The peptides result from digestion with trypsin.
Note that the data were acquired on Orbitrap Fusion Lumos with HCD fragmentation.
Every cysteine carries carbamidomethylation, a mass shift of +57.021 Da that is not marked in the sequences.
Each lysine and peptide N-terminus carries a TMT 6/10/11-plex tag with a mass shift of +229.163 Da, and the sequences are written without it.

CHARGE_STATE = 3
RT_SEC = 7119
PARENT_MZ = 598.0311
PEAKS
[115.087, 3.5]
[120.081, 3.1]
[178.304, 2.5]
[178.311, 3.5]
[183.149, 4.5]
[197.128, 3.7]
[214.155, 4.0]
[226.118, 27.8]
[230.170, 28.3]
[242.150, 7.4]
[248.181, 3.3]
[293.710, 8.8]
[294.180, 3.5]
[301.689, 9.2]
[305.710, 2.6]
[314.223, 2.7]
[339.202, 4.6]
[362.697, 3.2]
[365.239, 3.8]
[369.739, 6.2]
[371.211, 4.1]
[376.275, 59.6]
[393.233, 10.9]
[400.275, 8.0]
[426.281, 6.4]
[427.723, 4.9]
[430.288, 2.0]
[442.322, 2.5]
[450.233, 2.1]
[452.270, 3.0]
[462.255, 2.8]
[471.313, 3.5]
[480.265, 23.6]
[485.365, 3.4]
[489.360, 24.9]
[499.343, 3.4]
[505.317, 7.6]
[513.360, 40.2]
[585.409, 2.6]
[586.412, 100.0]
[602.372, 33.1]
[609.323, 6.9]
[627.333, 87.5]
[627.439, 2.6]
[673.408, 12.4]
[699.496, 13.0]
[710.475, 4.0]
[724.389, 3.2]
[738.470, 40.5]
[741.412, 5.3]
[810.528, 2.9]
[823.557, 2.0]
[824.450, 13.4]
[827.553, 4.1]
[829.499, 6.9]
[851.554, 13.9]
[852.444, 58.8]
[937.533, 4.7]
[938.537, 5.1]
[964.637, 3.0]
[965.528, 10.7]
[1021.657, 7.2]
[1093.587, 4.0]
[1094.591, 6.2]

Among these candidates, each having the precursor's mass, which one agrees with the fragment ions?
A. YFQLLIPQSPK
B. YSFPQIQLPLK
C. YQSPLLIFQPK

YSFPQIQLPLK, labeled B.

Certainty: near certain, 99%
Labelled peaks: {"immonium F": 120.081, "QI-CO internal": 214.155, "PQ internal": 226.118, "whole tag": 230.170, "QI internal": 242.150, "y(3)²⁺": 293.710, "PQI internal": 339.202, "a(1)": 365.239, "y(1)": 376.275, "b(1)": 393.233, "a(2)": 452.270, "b(2)-H2O": 462.255, "b(2)": 480.265, "y(2)": 489.360, "y(3)": 586.412, "b(3)-H2O": 609.323, "b(3)": 627.333, "y(4)": 699.496, "b(4)": 724.389, "y(5)-NH3": 810.528, "a(5)": 824.450, "y(5)": 827.553, "b(5)": 852.444, "a(6)": 937.533, "a(6) M+1": 938.537, "b(6)": 965.528, "b(7)": 1093.587}